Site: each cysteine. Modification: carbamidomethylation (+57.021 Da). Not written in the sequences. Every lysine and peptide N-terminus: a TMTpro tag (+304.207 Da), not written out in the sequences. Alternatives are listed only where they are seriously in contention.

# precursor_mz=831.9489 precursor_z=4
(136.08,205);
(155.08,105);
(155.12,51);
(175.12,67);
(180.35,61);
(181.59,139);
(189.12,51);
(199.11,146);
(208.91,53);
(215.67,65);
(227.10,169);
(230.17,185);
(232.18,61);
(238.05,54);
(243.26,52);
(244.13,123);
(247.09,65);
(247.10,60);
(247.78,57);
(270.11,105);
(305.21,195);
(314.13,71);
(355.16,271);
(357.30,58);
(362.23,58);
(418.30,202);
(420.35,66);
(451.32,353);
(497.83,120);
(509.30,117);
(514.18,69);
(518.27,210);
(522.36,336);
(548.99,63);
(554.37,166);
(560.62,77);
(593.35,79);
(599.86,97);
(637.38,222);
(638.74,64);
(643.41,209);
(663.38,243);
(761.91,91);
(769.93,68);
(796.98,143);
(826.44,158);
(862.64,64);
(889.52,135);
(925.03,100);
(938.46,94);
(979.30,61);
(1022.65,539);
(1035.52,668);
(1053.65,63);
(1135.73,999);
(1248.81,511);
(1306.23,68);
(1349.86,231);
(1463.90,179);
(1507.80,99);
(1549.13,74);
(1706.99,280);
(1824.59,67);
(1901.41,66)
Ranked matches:
  KEGVILTNENAASPEQPGDEDAK 0.99
PTMs: only the fixed ones; Theoretical neutral mass: 3323.7667 Da; Mass error: -0.1 ppm; Bonds covered: 14 of 22; Protein: RNA cytosine C(5)-methyltransferase NSUN2 (Nsun2, Q1HFZ0); Residues: 711-733
Fragment annotation: b5 (1135.73); y7 (1035.52); b4 (1022.65); b6 (1248.81); y1 (451.32); y2 (522.36); b10 (1706.99); int. PEQ (355.16); b7 (1349.86); y3 (637.38); y7++ (518.27); whole tag (305.21); b8 (1463.90); int. PE (227.10); int. PE-CO (199.11); b9++ (796.98); b11++ (889.52); int. PG (155.08); int. PGD (270.11); b12++ (925.03); y6 (938.46); int. SPE (314.13); int. PGDED (514.18)

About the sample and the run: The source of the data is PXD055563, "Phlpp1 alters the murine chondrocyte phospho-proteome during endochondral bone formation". Taxon: Mus musculus. Recorded for this sample: material: chondrocytes; extract: total protein (unenriched); fraction: 11. The digesting enzyme was trypsin. Instrument for these spectra: Orbitrap Fusion Lumos.